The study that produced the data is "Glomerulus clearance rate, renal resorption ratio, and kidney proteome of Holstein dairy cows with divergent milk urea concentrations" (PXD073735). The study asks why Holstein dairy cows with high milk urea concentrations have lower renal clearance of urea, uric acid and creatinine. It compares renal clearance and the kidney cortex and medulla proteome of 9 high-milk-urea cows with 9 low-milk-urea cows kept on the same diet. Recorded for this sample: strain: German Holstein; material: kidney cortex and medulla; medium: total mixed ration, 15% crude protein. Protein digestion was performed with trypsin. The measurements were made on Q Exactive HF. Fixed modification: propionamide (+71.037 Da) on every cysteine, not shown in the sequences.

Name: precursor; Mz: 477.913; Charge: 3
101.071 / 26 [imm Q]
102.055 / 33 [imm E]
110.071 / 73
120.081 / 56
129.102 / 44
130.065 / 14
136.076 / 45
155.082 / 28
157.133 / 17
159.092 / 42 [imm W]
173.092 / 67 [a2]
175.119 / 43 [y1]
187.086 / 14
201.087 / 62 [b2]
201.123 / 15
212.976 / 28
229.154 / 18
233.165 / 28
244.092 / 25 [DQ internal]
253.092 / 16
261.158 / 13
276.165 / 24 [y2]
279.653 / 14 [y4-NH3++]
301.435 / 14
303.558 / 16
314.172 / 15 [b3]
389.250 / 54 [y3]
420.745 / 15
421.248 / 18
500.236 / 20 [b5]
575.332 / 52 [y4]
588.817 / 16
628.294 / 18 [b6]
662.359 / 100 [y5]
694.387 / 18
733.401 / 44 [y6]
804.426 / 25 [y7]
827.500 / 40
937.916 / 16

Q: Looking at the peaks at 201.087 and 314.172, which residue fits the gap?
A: With a residue mass of 113.084, leucine or isoleucine (L/I) matches the gap of 113.085.

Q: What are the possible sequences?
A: AELADQAASWLTR
Probability correct: 99%

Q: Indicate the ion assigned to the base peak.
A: m/z 662.359 is assigned as y5, that is, the last 5 residues (SWLTR), charge 1+.

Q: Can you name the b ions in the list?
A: b2, b3, b5 and b6.

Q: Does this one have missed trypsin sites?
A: None were missed.

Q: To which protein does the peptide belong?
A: Complement C4 (C4, P01030), residues 1276 to 1288; the same sequence is also encoded elsewhere (other genes: 1).